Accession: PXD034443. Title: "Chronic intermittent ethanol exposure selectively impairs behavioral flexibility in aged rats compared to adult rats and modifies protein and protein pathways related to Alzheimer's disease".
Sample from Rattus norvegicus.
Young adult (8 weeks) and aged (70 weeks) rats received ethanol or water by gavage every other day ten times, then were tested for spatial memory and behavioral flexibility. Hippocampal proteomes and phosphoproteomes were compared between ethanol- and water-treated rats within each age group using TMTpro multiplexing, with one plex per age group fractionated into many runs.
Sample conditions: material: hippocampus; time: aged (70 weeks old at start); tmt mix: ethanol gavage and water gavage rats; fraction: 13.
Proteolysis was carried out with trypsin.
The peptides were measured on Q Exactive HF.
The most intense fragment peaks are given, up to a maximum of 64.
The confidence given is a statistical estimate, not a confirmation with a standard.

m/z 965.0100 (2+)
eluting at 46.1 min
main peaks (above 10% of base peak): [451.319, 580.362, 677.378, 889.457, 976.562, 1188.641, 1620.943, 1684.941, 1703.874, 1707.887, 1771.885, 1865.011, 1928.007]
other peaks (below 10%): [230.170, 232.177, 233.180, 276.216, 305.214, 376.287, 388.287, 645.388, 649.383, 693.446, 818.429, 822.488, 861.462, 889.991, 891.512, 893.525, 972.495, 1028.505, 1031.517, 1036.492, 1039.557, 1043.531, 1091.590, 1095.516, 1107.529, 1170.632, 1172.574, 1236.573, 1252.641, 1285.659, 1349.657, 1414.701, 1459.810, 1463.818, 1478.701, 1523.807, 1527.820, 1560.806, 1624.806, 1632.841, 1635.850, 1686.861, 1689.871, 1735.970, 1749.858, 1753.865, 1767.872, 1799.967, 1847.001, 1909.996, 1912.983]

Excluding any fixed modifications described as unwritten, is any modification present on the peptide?
Yes, it bears acetylation on the N-terminus, a TMTpro tag on K3, oxidation on M6 and a TMTpro tag on K11.

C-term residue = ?
Lysine [K].

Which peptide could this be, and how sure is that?
[+42.0106]-SDK[+304.2071]PDM[+15.9949]AEIEK[+304.2071]
Confidence in the match: almost certain

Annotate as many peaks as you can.
451.319  y1
580.362  y2
693.446  y3
822.488  y4
893.525  y5
1252.641  y8
1684.941  y9
1799.967  y10
677.378  b3
889.457  b5
1036.492  b6
1107.529  b7
1236.573  b8
1349.657  b9
1478.701  b10
976.562  y6-CH4SO
1091.590  y7-CH4SO
1188.641  y8-CH4SO
1620.943  y9-CH4SO
1735.970  y10-CH4SO
972.495  b6-CH4SO
1043.531  b7-CH4SO
1172.574  b8-CH4SO
1285.659  b9-CH4SO
1414.701  b10-CH4SO
649.383  a3
861.462  a5
645.388  internal DK[+304.2071]P
305.214  intact tag

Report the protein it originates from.
Thymosin beta-4 (Tmsb4x, P62329), residues 2 to 12.

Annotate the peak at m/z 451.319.
Peak m/z 451.319 -> y1: the last residue (K), charge 1+.

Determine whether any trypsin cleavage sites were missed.
Zero.